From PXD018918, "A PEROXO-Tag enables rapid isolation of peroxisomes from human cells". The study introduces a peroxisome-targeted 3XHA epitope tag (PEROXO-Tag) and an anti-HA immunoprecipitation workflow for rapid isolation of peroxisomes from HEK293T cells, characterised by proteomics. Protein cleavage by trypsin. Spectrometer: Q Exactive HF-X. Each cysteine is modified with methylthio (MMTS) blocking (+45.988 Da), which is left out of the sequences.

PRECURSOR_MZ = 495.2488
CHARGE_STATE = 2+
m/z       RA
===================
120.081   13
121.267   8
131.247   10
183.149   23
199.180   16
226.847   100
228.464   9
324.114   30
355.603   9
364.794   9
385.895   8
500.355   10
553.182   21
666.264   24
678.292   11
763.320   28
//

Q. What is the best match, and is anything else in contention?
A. LLPLNDCR, 99%

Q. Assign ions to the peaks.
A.
mz,ion
324.114,y2
553.182,y4
666.264,y5
763.320,y6
199.180,a2